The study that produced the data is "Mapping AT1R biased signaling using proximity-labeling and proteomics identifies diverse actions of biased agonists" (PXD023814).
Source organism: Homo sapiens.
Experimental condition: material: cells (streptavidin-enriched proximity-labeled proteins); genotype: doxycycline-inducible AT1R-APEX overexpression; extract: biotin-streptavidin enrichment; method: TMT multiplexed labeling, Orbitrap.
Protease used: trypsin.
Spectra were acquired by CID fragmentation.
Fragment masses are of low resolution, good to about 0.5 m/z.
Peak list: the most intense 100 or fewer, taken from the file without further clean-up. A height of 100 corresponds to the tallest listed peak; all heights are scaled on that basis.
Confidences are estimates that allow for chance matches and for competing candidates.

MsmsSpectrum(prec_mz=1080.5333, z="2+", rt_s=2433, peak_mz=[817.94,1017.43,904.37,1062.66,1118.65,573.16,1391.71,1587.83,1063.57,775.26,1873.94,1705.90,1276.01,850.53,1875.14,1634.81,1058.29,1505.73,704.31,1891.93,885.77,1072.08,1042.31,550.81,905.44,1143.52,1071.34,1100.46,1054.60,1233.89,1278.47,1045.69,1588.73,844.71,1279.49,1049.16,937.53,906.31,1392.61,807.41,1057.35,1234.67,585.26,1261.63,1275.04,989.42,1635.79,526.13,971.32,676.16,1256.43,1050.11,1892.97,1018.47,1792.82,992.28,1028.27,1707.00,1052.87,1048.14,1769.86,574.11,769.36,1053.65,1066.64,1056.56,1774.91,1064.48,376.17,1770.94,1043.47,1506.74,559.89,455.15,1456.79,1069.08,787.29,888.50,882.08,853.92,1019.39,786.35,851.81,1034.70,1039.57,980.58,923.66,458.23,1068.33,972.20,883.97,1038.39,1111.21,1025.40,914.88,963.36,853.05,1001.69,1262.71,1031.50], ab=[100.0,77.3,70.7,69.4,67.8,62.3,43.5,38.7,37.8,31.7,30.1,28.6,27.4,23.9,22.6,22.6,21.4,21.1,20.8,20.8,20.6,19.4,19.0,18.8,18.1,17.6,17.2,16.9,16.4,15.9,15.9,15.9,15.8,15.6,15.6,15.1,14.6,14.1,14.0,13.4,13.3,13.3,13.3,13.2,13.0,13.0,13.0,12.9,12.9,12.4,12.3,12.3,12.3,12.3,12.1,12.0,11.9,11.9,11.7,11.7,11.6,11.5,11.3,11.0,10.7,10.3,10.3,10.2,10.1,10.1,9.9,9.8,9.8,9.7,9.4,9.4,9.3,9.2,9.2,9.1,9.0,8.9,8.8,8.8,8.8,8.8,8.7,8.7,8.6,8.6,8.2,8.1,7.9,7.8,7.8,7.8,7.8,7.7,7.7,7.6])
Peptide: [+229.1629]-VEDMAELTC[+57.0215]LNEASVLH (99%)
Molecular formula: C88[13C]4H151N22[15N]O32S2; Error: +3.7 ppm; Explained intensity: 46%; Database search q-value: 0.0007
Peaks accounted for:
455.15 → y4
458.23 → b2
526.13 → y5
573.16 → b3
574.11 → b3 isotope
704.31 → b4
769.36 → y7
775.26 → b5
904.37 → b6
905.44 → b6 isotope
989.42 → a7
1017.43 → b7
1018.47 → b7 isotope
1025.40 → y9-NH3
1118.65 → b8
1143.52 → y10
1278.47 → b9
1279.49 → b9 isotope
1391.71 → b10
1392.61 → b10 isotope
1456.79 → y13
1505.73 → b11
1506.74 → b11 isotope
1587.83 → y14
1588.73 → y14 isotope
1634.81 → b12
1635.79 → b12 isotope
1705.90 → b13
1707.00 → b13 isotope
1774.91 → b14-H2O
1792.82 → b14
1873.94 → b15-H2O
1875.14 → b15-H2O isotope
1891.93 → b15
1892.97 → b15 isotope